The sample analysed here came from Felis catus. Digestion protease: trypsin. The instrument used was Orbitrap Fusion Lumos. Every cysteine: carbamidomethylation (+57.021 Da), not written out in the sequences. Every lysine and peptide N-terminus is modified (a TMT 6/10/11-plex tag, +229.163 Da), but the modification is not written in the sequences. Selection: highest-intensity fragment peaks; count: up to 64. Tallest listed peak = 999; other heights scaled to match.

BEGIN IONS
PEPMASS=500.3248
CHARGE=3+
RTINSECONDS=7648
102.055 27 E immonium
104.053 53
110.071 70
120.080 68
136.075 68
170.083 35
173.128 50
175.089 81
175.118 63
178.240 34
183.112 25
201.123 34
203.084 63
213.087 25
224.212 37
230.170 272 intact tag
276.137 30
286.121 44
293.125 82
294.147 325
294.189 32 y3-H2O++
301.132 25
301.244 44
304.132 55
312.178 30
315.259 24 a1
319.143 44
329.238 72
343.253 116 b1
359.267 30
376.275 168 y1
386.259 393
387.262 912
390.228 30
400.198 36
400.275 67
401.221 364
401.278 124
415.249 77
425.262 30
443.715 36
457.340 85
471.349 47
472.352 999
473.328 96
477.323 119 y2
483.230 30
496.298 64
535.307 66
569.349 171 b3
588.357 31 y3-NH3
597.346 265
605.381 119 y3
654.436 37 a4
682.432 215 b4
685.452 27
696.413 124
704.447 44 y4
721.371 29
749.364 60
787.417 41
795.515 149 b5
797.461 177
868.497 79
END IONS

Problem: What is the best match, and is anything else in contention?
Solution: LPEILVQTK, very strong

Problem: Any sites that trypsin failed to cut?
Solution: There are none.

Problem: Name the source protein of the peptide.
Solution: D-lactate dehydrogenase (cytochrome) (LDHD, A0ABI7W2B1), residues 511 to 519.

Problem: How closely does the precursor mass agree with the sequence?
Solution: From the calculated m/z, 500.3251, an error of -0.7 ppm follows.